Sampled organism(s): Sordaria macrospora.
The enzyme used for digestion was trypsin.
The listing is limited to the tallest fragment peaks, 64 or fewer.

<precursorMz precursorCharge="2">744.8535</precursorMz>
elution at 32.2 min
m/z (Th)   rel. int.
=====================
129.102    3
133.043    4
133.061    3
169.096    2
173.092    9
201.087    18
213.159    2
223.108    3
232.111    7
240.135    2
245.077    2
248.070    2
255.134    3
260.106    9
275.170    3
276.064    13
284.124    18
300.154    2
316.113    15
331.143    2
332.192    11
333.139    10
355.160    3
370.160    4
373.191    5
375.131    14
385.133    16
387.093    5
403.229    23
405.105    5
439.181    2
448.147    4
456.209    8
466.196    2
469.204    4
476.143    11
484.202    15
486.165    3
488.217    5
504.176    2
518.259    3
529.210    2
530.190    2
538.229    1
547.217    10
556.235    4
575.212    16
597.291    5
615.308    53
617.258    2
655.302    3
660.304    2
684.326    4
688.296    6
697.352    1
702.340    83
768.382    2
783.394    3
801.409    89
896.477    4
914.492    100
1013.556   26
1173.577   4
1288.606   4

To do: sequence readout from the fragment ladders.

The precursor is at m/z 744.8535, its charge is 2+, and its neutral mass is 1487.692 Da.

The y series goes from the C-terminus, and its starting value is water plus a proton (19.018):
y ion 275.170: +256.152 = a gap consistent with K + Q
y ion 332.192: +57.022 = G
y ion 403.229: +71.037 = A
y ion 518.259: +115.030 = D
y ion 615.308: +97.049 = P
y ion 702.340: +87.032 = S
y ion 801.409: +99.069 = V
y ion 914.492: +113.083 = L/I
y ion 1013.556: +99.064 = V
y ion 1288.606: +275.050 = a gap consistent with C(+57.02) + D
MH+ exceeds the last y ion by 200.09, corresponding to a gap consistent with A + E

b fragments, read from the N-terminus, starting with one proton (1.007):
b2 201.087: +200.080 = a gap consistent with A + E
b3 316.113: +115.026 = D
b4 476.143: +160.030 = C(+57.02)
b5 575.212: +99.069 = V
b6 688.296: +113.084 = L/I

These singly charged ions give only part of the sequence: <200.080>DC[+57.0215]VLVSPDAG<256.152>. L stands for leucine or isoleucine, which have the same mass.

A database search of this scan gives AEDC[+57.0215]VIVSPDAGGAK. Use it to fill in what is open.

- AE: calculated 200.080, observed 200.080
- GAK: calculated 256.154, observed 256.152
The whole peptide comes to 1487.693 Da, against 1487.692 measured.

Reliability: 0.99
Ions assigned: 914.49 [y10], 801.41 [y9], 702.34 [y8], 615.31 [y7], 1013.56 [y11], 403.23 [y5], 201.09 [b2], 284.12 [internal PDA], 575.21 [b5], 316.11 [b3], 375.13 [internal DC[+57.0215]V], 276.06 [internal DC[+57.0215]], 476.14 [b4], 332.19 [y4], 547.22 [a5], 173.09 [a2], 260.11 [internal C[+57.0215]V], 232.11 [internal C[+57.0215]V-CO], 688.30 [b6], 488.22 [internal DC[+57.0215]VI], 387.09 [internal EDC[+57.0215]-H2O], 405.11 [internal EDC[+57.0215]], 373.19 [internal C[+57.0215]VI], 448.15 [a4], 1288.61 [y13], 469.20 [internal PDAGGA], 684.33 [y8-H2O], 896.48 [y10-H2O], 133.04 [immonium C(cam)], 518.26 [y6], 783.39 [y9-H2O], 275.17 [y3], 129.10 [y1-H2O], 248.07 [internal DC[+57.0215]-CO], 213.16 [internal VI], 245.08 [internal ED], 504.18 [internal EDC[+57.0215]V], 660.30 [a6]